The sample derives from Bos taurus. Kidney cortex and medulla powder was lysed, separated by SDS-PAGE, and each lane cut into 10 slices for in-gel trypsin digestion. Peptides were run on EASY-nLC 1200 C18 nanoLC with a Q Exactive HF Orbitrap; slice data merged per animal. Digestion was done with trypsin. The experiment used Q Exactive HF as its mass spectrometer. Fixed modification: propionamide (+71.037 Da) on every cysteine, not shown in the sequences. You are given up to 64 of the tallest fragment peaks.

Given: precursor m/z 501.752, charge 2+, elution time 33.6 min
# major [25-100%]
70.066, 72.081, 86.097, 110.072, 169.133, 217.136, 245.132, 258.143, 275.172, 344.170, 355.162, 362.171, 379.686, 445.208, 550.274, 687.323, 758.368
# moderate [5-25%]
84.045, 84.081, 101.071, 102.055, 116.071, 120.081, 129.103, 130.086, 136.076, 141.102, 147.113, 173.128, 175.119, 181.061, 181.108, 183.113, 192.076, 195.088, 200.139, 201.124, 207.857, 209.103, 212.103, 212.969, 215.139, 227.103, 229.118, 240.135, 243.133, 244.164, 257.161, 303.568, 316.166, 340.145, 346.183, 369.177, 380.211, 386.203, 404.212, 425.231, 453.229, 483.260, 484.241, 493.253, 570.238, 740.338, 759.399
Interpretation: LMAHGFGNR
Chance of being right: 0.99
Formula: C43H67N15O11S
Theoretical neutral mass: 1001.4865 Da
Matched intensity: 52%
Bond coverage: 7 of 8
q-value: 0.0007
Order taken from the database: G7-N8
Peak labels: 86.097 [imm. L/I] | 110.072 [imm. H] | 120.081 [imm. F] | 175.119 [y_1+] | 181.108 [internal-AH-CO] | 195.088 [internal-HG] | 209.103 [internal-AH] | 217.136 [a_2+] | 245.132 [b_2+] | 316.166 [b_3+] | 340.145 [internal-MAH] | 344.170 [y_6++] | 346.183 [y_3+] | 379.686 [y_7++] | 425.231 [a_4+] | 445.208 [y_8++] | 453.229 [b_4+] | 493.253 [y_4+] | 550.274 [y_5+] | 687.323 [y_6+] | 758.368 [y_7+]